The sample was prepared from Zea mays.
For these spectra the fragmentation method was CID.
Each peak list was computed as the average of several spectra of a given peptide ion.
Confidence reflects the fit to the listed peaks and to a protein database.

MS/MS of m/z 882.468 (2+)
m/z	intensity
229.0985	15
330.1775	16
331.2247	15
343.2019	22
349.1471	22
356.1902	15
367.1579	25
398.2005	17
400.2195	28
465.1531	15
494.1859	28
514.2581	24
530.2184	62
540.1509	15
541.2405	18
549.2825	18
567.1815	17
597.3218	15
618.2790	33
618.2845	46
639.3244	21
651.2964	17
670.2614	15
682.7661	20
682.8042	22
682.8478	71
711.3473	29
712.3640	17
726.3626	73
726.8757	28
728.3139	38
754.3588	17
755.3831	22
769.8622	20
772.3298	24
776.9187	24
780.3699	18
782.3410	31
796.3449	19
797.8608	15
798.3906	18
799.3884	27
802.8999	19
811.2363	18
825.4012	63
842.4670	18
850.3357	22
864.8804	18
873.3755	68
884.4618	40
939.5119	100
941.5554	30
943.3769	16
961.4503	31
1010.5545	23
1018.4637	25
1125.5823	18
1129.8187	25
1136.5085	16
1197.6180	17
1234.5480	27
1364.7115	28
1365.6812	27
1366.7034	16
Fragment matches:
343.2019  y3
400.2195  b5
597.3218  internal PPTTIS
639.3244  b8
682.8478  y14^2
726.3626  y15^2
726.8757  y15^2 iso1
754.3588  b9
802.8999  y17-NH3^2
825.4012  b10
842.4670  y8
939.5119  y9
1010.5545  y10
1125.5823  y11
1364.7115  y14
Ranking:
* AAAVSPAADAPPTTISAPR (90%)
Chemical formula: C76H126N22O26
Calculated monoisotopic mass: 1762.9214 Da
Explained intensity: 32%
Bonds covered: 7 of 18
Order not fixed by the main ion series: A1-V4, P6-A8, P12-S16, A17-R19